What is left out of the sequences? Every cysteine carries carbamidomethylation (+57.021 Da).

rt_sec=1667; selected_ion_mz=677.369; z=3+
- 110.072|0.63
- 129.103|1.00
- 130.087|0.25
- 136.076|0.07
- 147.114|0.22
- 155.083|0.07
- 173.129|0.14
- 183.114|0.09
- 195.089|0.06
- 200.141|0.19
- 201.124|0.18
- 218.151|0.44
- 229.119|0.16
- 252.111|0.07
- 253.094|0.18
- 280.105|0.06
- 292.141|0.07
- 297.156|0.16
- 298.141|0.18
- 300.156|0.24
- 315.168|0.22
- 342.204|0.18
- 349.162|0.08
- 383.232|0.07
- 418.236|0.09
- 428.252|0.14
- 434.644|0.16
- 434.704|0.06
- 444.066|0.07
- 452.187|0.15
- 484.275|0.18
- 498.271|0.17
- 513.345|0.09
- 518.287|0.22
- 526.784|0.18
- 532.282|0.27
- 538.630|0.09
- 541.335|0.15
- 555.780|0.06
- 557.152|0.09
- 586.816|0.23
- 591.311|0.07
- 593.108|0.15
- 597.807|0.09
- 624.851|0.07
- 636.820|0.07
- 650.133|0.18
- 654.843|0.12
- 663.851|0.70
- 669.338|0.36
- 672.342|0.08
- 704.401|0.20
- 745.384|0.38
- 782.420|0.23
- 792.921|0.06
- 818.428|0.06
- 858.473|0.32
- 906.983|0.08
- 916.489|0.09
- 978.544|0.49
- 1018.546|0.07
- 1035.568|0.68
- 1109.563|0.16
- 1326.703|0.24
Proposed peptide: KADIIYPGHGPVIHNAEAK
ID confidence: confident
PTMs: none | Calculated mass: 2029.0745 Da | Intensity explained: 82% | Bonds covered: 14 of 18 | Source protein: Endoribonuclease LACTB2 (LACTB2, Q53H82) | Species: Homo sapiens | Measured neutral mass: 2029.085 Da | Order not fixed by the main ion series: K1-A2, P7-G8, P11-V12, A16-E17
Identified fragments: y1-H2O = 129.103, y13 2+ = 663.851, y10 = 1035.568, immonium H = 110.072, y9 = 978.544, y2 = 218.151, y14 2+ = 745.384, y6 = 669.338, b8 = 858.473, y5 = 532.282, y1-NH3 = 130.087, y13 = 1326.703, ADI internal = 300.156, y7 = 782.420, y11 2+ = 586.816, y1 = 147.114, b3 = 315.168, y10 2+ = 518.287, b6 = 704.401, b2 = 200.141, DII internal = 342.204, y2-NH3 = 201.124, b10 2+ = 526.784, b3-NH3 = 298.141, b9 2+ = 498.271, DI internal = 229.119, b3-H2O = 297.156, b5 = 541.335, b4 = 428.252, y13-H2O 2+ = 654.843, y4 = 418.236, b2-NH3 = 183.114, a5 = 513.345, b17 2+ = 906.983, PGHG internal = 349.162, b12 2+ = 624.851, PG internal = 155.083, immonium Y = 136.076, HN internal = 252.111, y10-NH3 = 1018.546, PGH internal = 292.141, y15-H2O 2+ = 792.921, GH internal = 195.089

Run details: This one is from Homo sapiens. Fragmentation type: HCD.